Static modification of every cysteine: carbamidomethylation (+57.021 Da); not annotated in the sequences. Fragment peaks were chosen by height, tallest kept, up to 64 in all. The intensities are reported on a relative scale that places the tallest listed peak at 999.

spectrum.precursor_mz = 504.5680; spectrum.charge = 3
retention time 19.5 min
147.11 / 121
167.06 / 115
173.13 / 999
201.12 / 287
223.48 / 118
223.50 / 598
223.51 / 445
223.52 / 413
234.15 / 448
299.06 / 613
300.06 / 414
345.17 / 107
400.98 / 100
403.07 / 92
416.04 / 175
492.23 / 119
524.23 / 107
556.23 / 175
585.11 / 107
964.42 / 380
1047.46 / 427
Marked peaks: 147.11: y1, 173.13: a2, 201.12: b2, 234.15: y2, 345.17: y3-H2O, 492.23: y4, 524.23: y9-CH4SO²⁺, 556.23: y9²⁺, 964.42: y8, 1047.46: y9-CH4SO
Putative peptide: VTSIM[+15.9949]NDKDEESK (secure)
Mods: oxidation on M5; Theoretical neutral mass: 1510.6821 Da; Error: +0.0 ppm; Explained intensity: 50%; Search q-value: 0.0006; Protein: Elongation factor Tu (KK1_008841, A0A151TRI0); Protein positions: 423-435; Organism: Cajanus cajan; Observed mass: 1510.682 Da; Residues whose order the peaks leave open: V1-T2, S3-I4, N6-D9

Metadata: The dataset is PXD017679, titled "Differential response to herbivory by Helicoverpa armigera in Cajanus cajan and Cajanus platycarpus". This one is from Cajanus cajan. The sample: material: leaf. Protein cleavage by trypsin. The measurements were made on Q Exactive HF.